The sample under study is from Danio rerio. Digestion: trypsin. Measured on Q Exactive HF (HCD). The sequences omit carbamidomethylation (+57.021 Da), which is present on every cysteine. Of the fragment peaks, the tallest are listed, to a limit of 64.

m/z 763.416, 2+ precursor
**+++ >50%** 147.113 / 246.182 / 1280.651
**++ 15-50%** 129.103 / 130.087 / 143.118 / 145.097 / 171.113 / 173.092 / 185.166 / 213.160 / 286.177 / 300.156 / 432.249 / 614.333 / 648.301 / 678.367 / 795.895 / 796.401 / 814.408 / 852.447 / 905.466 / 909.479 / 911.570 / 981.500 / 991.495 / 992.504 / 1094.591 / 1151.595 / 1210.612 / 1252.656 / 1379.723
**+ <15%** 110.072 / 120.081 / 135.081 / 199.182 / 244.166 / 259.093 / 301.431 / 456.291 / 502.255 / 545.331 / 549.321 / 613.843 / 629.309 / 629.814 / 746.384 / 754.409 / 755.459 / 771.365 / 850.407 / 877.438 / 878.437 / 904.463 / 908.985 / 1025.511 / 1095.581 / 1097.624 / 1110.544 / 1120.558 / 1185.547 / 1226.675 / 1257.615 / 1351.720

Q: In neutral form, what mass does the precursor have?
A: By the relation M = (m/z − 1.00728) × 2, M is 1524.817 Da.

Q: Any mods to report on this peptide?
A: None to report.

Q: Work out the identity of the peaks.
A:
129.103 y1-H2O
130.087 y1-NH3
143.118 a2
147.113 y1
171.113 b2
246.182 y2
259.093 internal-EE
300.156 b3
432.249 y4
456.291 y8^2
545.331 y5
549.321 y10^2
613.843 y11^2
678.367 y12^2
754.409 p-H2O^2
755.459 y7
771.365 b7
850.407 b8-H2O
911.570 y8
981.500 b9
1094.591 b10
1097.624 y10
1151.595 b11
1226.675 y11
1252.656 a12
1280.651 b12
1351.720 a13
1379.723 b13

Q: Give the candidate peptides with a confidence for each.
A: GLEEADRPLLGEVK
Confidence: near certain, 99%
Also possible: none